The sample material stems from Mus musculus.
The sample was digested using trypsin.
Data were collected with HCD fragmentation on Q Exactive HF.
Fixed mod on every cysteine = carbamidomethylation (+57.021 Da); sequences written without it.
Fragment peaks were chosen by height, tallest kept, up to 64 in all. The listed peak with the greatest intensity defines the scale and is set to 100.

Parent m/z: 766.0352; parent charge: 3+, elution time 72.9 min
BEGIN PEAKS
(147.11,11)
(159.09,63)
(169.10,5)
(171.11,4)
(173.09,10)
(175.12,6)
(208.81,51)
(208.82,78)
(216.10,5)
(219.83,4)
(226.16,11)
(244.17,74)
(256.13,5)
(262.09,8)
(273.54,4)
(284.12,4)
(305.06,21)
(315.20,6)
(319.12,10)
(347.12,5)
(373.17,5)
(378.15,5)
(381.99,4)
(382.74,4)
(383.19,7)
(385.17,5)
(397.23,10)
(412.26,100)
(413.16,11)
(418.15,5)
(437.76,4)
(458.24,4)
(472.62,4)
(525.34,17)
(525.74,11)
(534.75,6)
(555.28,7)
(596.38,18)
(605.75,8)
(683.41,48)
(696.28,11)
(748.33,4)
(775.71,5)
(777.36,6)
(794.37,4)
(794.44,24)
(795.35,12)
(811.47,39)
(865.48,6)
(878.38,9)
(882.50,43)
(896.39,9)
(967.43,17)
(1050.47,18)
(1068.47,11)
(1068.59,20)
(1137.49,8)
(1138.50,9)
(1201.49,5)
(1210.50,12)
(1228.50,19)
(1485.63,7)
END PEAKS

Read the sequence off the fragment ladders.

The precursor at m/z 766.0352, charge 3+, has a neutral mass of 2295.084 Da.

From a start of water plus a proton (19.018), the y ions read from the C-terminal end:
y1 147.11: +128.09 = K
y2 244.17: +97.06 = P
y3 315.20: +71.03 = A
y4 412.26: +97.06 = P
y5 525.34: +113.08 = L/I
y6 596.38: +71.04 = A
y7 683.41: +87.03 = S
y8 811.47: +128.06 = Q
y9 882.50: +71.03 = A
y10 1068.59: +186.09 = W
MH+ - last y ion: 1227.50 = a gap (residues unknown)

For the b series, read from the N-terminus and start from a proton (1.007):
b ion 413.16: +412.15 = a gap (residues unknown)
b ion 696.28: +283.12 = a gap that may be P + W (this step gives no order)
b ion 795.35: +99.07 = V
b ion 896.39: +101.04 = T
b ion 967.43: +71.04 = A
b ion 1068.47: +101.04 = T
b ion 1228.50: +160.03 = C(+57.02)
b ion 1485.63: +257.13 = a gap that may be A + W, or E + K, or R + T (this step gives no order)

What the steps support is {412.15}{283.12}VTATCWAQSALPAPK; they leave the rest open. L is written for L/I.

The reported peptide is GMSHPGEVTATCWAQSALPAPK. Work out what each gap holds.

- GMSH: calculated 412.153, observed 412.15
- PGE: calculated 283.117, observed 283.12
The whole peptide comes to 2295.078 Da, against 2295.084 measured.

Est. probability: 99%
Labelled peaks: [(412.26, "y4"), (244.17, "y2"), (159.09, "Imm-W"), (683.41, "y7"), (882.50, "y9"), (811.47, "y8"), (794.44, "y8-NH3"), (1068.59, "y10"), (1228.50, "b12"), (1050.47, "b11-H2O"), (596.38, "y6"), (967.43, "b10"), (525.34, "y5"), (795.35, "b8"), (1210.50, "b12-H2O"), (226.16, "y2-H2O"), (147.11, "y1"), (525.74, "b11-H2O^2+"), (696.28, "b7"), (413.16, "b4"), (1068.47, "b11"), (397.23, "y8-H2O^2+"), (319.12, "CW-CO internal"), (173.09, "TA internal"), (896.39, "b9"), (878.38, "b9-H2O"), (605.75, "b12-H2O^2+"), (262.09, "TC internal"), (383.19, "PGEV internal"), (1485.63, "b14"), (555.28, "PGEVTA internal"), (315.20, "y3"), (865.48, "y9-NH3"), (534.75, "b11^2+"), (347.12, "CW internal"), (385.17, "a4"), (418.15, "CWA internal"), (169.10, "PA internal"), (216.10, "QS internal"), (284.12, "b6^2+")]